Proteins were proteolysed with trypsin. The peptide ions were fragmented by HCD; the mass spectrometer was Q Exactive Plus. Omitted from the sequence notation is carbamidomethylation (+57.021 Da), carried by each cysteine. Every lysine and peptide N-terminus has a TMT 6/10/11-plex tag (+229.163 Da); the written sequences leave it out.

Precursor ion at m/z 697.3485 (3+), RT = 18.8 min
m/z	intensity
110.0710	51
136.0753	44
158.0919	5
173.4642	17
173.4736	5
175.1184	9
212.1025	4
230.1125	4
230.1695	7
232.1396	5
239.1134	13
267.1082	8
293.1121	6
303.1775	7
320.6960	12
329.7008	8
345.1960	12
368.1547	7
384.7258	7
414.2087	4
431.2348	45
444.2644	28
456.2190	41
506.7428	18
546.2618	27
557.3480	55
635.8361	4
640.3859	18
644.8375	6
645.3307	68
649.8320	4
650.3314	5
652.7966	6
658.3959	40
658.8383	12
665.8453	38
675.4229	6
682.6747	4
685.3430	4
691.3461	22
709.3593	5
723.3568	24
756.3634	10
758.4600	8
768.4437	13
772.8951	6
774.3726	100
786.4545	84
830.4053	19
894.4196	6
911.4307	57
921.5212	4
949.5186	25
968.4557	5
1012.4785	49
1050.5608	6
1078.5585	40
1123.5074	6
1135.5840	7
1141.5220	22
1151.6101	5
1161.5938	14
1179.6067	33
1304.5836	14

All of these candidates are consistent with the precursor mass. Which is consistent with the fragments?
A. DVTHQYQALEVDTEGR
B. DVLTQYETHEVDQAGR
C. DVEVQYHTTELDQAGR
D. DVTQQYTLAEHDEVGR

B
b and y ion matches: 4 for A, 26 for B, 10 for C and 4 for D.

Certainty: confident
Fragment assignments:
mz,ion
774.3726,y7
786.4545,b5
645.3307,y6
911.4307,y8
557.3480,b3
110.0710,H immonium
1012.4785,y9
431.2348,y4
136.0753,Y immonium
456.2190,y8++
658.3959,b4
1078.5585,b7
1179.6067,b8
444.2644,b2
546.2618,y5
949.5186,b6
723.3568,b10++
691.3461,precursor-H2O+++
1141.5220,y10
830.4053,b12++
506.7428,y9++
640.3859,b4-H2O
1304.5836,y11
1161.5938,b8-H2O
239.1134,int TH
768.4437,b5-H2O
345.1960,b1
658.8383,b9++
756.3634,y7-H2O
175.1184,y1
267.1082,int HE
758.4600,a5
230.1695,tag ion
303.1775,y3
368.1547,int ETH
652.7966,y11++
293.1121,int YE
1050.5608,a7
1123.5074,y10-H2O
772.8951,b11++
158.0919,y1-NH3
650.3314,b9-H2O++ isotope
1151.6101,a8
232.1396,y2
921.5212,a6
649.8320,b9-H2O++
414.2087,y4-NH3
212.1025,int TQ-H2O
230.1125,int TQ